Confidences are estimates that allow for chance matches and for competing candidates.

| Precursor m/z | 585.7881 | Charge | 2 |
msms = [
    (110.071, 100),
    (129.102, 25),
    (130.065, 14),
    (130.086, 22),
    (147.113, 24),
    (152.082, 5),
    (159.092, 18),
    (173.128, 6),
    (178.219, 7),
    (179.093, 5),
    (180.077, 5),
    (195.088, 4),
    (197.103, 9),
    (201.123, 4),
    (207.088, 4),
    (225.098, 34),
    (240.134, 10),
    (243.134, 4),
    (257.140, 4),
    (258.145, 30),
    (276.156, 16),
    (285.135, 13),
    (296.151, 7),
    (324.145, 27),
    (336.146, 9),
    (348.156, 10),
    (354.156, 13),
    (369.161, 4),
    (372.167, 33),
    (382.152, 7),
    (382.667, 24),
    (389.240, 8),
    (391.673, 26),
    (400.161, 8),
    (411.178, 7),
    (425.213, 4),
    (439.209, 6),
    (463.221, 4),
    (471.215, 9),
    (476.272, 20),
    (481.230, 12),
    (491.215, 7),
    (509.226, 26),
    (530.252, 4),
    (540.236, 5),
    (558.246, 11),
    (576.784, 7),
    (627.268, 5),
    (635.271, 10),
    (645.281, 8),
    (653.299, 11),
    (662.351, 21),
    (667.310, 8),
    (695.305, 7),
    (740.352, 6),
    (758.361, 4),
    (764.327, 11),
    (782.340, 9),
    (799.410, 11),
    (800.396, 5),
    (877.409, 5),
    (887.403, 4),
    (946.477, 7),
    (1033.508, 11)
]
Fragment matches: 147.11: y1 +K; 276.16: y2 +E; 389.24: y3 +L; 476.27: y4 +S; 662.35: y5 +W; 799.41: y6 +H; 946.48: y7 +F; 1033.51: y8 +S; 225.10: b2 +HS; 372.17: b3 +F; 509.23: b4 +H; 695.31: b5 +W; 348.16: b5²⁺; 782.34: b6 +S; 391.67: b6²⁺; 129.10: y1-H2O; 130.09: y1-NH3; 258.15: y2-H2O; 207.09: b2-H2O; 354.16: b3-H2O; 491.22: b4-H2O; 764.33: b6-H2O; 382.67: b6-H2O²⁺; 877.41: b7-H2O; 439.21: b7-H2O²⁺; 197.10: a2; 481.23: a4; 667.31: a5; 576.78: p-H2O²⁺; 173.13: internal-SL-CO; 201.12: internal-SL; 243.13: internal-LE; 257.14: internal-FH-CO; 285.14: internal-FH; 296.15: internal-HW-CO; 324.15: internal-HW; 411.18: internal-HWS; 471.22: internal-FHW; 558.25: internal-SFHW; 110.07: imm H; 159.09: imm W
Proposed sequence: HSFHWSLEK (high, 99%)
Mods: none | Chemical formula: C55H75N15O14 | Theoretical neutral mass: 1169.5618 Da | Matched intensity: 82% | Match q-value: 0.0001 | Observed mass: 1169.562 Da

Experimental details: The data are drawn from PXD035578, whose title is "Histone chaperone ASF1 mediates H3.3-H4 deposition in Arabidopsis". Sample from Arabidopsis thaliana. Experimental condition: strain: Col-0; method: IP-MS, 140 min gradient, Orbitrap. Proteolytic enzyme: trypsin. Spectra were acquired by HCD fragmentation.